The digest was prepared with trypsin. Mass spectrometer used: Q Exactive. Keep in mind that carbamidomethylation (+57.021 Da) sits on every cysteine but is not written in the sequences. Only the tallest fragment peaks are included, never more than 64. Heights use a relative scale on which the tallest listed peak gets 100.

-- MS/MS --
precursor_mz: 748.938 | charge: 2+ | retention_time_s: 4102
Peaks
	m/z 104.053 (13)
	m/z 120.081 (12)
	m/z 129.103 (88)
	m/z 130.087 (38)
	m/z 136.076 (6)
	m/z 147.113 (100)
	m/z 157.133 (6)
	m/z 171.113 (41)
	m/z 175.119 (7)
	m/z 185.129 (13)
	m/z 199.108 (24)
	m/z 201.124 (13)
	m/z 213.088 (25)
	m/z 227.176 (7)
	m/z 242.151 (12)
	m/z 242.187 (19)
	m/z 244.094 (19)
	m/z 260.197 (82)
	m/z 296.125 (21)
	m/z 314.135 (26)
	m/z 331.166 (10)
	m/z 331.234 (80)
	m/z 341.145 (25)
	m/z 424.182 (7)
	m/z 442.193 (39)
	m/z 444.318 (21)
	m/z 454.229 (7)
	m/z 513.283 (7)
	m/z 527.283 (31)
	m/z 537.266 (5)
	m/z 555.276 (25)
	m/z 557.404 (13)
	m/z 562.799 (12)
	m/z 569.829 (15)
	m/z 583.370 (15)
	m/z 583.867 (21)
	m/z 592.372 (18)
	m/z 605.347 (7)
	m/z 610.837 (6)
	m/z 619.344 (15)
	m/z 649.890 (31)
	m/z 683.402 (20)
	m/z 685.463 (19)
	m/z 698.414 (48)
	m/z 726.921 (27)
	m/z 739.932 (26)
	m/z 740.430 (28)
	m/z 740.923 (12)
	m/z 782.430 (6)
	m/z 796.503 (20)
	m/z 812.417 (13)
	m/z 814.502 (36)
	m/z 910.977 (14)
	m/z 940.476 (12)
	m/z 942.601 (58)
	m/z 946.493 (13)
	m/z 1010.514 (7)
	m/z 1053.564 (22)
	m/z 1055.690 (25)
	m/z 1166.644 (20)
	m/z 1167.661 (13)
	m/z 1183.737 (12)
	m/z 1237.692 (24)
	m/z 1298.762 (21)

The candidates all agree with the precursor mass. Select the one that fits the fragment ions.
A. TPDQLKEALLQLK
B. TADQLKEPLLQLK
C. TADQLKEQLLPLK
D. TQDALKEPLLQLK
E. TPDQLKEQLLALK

E: TPDQLKEQLLALK. b and y ions matched: 18 for A, 5 for B, 5 for C, 5 for D and 25 for E.

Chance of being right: 0.99
Peak labels: y1+ +K 147.113, y2+ +L 260.197, y3+ +A 331.234, y4+ +L 444.318, y5+ +L 557.404, y6+ +Q 685.463, y7+ +E 814.502, y8+ +K 942.601, y9+ +L 1055.690, y10+ +Q 1183.737, y10++ 592.372, y11+ +D 1298.762, y11++ 649.890, y12++ +P 698.414, b2+ +TP 199.108, b3+ +D 314.135, b4+ +Q 442.193, b5+ +L 555.276, b7+ +KE 812.417, b8+ +Q 940.476, b9+ +L 1053.564, b9++ 527.283, b10+ +L 1166.644, b11+ +A 1237.692, b11++ 619.344, y1-H2O+ 129.103, y1-NH3+ 130.087, y2-H2O+ 242.187, y7-H2O+ 796.503, y10-H2O++ 583.370, y10-NH3++ 583.867, b3-H2O+ 296.125, b4-H2O+ 424.182, b5-H2O+ 537.266, b11-NH3++ 610.837, a2+ 171.113, p-H2O++ 739.932, p-NH3++ 740.430, internal LA-CO 157.133, internal LA 185.129, internal PD 213.088, internal LL 227.176, internal QL 242.151, internal DQ 244.094, internal PDQ 341.145, internal PDQL 454.229